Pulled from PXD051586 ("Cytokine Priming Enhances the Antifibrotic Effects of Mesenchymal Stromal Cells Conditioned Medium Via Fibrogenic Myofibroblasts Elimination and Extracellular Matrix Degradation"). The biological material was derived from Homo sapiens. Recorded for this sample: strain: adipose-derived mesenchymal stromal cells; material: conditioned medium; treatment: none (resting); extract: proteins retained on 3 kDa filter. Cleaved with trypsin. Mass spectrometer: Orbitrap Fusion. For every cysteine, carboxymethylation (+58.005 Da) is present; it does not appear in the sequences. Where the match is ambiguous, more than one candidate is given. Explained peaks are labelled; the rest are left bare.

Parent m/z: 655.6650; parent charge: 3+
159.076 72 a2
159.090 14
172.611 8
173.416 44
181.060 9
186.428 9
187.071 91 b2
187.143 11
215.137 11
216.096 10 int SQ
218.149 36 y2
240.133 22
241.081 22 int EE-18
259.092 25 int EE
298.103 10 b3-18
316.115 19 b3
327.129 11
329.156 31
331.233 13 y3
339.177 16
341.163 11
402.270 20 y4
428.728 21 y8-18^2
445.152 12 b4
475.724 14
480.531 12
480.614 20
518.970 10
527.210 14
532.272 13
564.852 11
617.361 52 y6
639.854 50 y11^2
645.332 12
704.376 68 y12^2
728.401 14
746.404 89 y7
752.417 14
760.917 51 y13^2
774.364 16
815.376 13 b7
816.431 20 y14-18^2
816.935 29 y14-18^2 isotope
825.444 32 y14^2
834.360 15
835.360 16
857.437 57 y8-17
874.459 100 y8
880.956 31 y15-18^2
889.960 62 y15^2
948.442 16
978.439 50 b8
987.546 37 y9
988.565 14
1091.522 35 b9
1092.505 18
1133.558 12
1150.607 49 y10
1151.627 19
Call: GEEELQ[Deamidated]KYIQESQALAK (prob. 0.99)
PTMs: deamidation on Q6 | Theoretical neutral mass: 1963.9739 Da | Bonds covered: 13 of 16 | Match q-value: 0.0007 | Source protein: Alpha-fetoprotein (AFP, P02771) | Location: 397-413 | Observed mass: 1963.973 Da | Order not fixed by the main ion series: G1-E2, S12-Q13, A16-K17